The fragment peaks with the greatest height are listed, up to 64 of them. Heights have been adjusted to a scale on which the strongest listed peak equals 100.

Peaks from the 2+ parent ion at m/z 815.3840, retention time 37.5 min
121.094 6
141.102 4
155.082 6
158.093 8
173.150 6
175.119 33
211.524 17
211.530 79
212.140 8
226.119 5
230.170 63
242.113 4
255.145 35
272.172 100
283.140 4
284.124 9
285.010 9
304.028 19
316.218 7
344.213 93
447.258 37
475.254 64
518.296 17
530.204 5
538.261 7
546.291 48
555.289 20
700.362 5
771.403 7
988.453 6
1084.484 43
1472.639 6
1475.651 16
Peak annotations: int PG at 155.082 | y1-NH3 at 158.093 | y1 at 175.119 | int APG at 226.119 | whole tag at 230.170 | int SPG at 242.113 | y2-NH3 at 255.145 | y2 at 272.172 | int PGAG at 283.140 | int PGE at 284.124 | a1 at 316.218 | b1 at 344.213 | a2 at 447.258 | b2 at 475.254 | a3 at 518.296 | int PGAGC(cam)S at 530.204 | y5-NH3 at 538.261 | b3 at 546.291 | y5 at 555.289 | b5 at 700.362 | b6 at 771.403 | b8 at 988.453 | y11 at 1084.484
Peptide: (tmt)-NMAPGAGC(cam)SPGEPR [99%]
Modified residues: a TMT 6/10/11-plex tag on the N-terminus and carbamidomethylation on C8 | Molecular formula: C63[13C]4H109N20[15N]O22S2 | Theoretical neutral mass: 1628.7602 Da | Error: -4.1 ppm | Bonds covered: 9 of 13 | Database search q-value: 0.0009 | Protein: 182 kDa tankyrase-1-binding protein (Tnks1bp1, P58871) | Species: Mus musculus | Neutral mass: 1628.753 Da | Residues whose order the peaks leave open: P4-G5, G7-C8, P10-E12

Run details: The material is from Mus musculus. Sample details: material: liver. Digestion of the proteins employed trypsin. The measurements were made on Q Exactive HF.